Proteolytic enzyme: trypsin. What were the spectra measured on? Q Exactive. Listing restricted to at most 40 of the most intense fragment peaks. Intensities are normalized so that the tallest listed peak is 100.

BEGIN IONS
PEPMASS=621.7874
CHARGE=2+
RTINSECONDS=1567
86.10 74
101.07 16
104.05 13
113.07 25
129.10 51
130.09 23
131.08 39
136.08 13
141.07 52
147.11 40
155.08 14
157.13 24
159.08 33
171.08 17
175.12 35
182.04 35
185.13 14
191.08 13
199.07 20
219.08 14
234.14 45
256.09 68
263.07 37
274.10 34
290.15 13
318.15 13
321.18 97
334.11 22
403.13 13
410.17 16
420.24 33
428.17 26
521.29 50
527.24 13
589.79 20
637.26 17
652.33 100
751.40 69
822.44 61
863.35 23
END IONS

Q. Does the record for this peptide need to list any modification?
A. Affirmative: oxidation on M4.

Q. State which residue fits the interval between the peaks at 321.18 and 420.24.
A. Between the peaks lies a gap of 99.06, matching valine (V), for which the residue mass is 99.07.

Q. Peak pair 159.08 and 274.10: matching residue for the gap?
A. Peak-to-peak difference 115.02; matches aspartate (D), residue mass 115.03.

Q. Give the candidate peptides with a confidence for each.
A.
  GTDM[Oxidation]AVMTVSSK 99%

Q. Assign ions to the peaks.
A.
104.05	imm M
129.10	y1-H2O
130.09	y1-NH3
131.08	a2
141.07	b2-H2O
147.11	y1
159.08	b2
191.08	int M[Oxidation]A-CO
219.08	int M[Oxidation]A
234.14	y2
256.09	b3-H2O
263.07	int DM[Oxidation]
274.10	b3
318.15	int M[Oxidation]AV
321.18	y3
334.11	int DM[Oxidation]A
403.13	b4-H2O
420.24	y4
428.17	b5-CH4SO
521.29	y5
527.24	b6-CH4SO
589.79	precursor-CH4SO^2+
652.33	y6
751.40	y7
822.44	y8

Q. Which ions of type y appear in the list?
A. y1, y2, y3, y4, y5, y6, y7 and y8.

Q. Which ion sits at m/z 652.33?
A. Identity of m/z 652.33: y6 - the last 6 residues (MTVSSK), charge 1+.

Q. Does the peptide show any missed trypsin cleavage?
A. Zero missed sites.